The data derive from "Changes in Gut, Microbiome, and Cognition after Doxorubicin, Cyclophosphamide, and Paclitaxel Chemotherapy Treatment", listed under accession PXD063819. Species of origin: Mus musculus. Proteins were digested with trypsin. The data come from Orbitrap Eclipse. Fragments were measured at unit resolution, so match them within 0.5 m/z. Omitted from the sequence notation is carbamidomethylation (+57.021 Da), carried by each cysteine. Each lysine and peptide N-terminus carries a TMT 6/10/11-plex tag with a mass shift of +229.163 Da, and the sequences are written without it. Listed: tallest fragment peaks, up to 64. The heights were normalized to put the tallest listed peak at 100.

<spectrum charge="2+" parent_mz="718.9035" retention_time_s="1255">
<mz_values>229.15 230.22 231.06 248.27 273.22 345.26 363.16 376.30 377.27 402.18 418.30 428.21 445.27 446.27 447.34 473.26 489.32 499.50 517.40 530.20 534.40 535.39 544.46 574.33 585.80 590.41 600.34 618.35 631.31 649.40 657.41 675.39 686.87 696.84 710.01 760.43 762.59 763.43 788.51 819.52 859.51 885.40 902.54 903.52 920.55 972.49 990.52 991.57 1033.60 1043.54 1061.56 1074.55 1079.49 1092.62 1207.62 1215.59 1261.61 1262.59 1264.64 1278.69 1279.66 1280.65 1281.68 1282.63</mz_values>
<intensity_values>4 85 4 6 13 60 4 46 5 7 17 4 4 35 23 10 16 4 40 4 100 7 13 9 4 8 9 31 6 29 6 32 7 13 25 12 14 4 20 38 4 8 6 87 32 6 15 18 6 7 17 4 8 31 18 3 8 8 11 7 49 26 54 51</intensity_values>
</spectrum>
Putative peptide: DTATGLDSAK 99%
Modifications: only the fixed ones; Formula: C55[13C]8H107N13[15N]2O22; Matched intensity: 65%; Backbone bonds with an ion: 9 of 9; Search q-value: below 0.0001; Neutral mass: 1435.792 Da; Order taken from the database: none
Assigned peaks: 345.26 = b1, 376.30 = y1, 377.27 = y1 isotope, 418.30 = a2, 428.21 = b2-H2O, 446.27 = b2, 447.34 = y2, 489.32 = a3, 517.40 = b3, 534.40 = y3, 535.39 = y3 isotope, 590.41 = a4, 600.34 = b4-H2O, 618.35 = b4, 631.31 = y4-H2O, 649.40 = y4, 657.41 = b5-H2O, 675.39 = b5, 710.01 = precursor-H2O²⁺, 760.43 = a6, 762.59 = y5, 763.43 = y5 isotope, 788.51 = b6, 819.52 = y6, 885.40 = b7-H2O, 902.54 = y7-H2O, 903.52 = b7, 920.55 = y7, 972.49 = b8-H2O, 990.52 = b8, 991.57 = y8, 1033.60 = a9, 1043.54 = b9-H2O, 1061.56 = b9, 1074.55 = y9-H2O, 1092.62 = y9